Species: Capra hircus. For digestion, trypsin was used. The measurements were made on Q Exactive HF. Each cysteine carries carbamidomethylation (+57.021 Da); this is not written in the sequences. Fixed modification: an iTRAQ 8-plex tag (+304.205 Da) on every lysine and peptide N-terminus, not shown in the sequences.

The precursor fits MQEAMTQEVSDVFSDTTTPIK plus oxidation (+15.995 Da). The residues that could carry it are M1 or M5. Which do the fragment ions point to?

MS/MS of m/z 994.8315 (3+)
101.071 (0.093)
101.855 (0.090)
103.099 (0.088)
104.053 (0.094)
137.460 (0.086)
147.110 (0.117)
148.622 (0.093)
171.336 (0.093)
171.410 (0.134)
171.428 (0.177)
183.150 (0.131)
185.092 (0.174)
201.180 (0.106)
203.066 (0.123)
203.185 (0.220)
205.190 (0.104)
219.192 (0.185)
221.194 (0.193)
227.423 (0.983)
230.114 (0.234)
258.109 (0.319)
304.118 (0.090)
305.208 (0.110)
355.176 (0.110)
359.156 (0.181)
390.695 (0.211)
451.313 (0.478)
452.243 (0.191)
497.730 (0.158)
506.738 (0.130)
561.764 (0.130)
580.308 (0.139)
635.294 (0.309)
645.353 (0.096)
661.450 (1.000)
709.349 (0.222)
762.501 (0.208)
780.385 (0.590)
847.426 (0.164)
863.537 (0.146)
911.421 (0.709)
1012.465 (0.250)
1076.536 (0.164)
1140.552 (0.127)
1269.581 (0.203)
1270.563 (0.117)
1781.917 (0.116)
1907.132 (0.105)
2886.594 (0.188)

Placement on M1 fits b1 at 452.243, b3 at 709.349 and b4 at 780.385; placement on M5 does not. Assigned site M1: M[Oxidation]QEAMTQEVSDVFSDTTTPIK.

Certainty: firm
Assignments: {"imm Q": 101.071, "imm M": 104.053, "int(SD)": 203.066, "int(TQ)": 230.114, "int(QE)": 258.109, "int(TQE)": 359.156, "y1": 451.313, "b1": 452.243, "b2": 580.308, "y3": 661.450, "b3": 709.349, "y4": 762.501, "b4": 780.385, "b5-CH4SO": 847.426, "y5": 863.537, "b5": 911.421, "b6": 1012.465, "b7-CH4SO": 1076.536, "b7": 1140.552, "b8": 1269.581}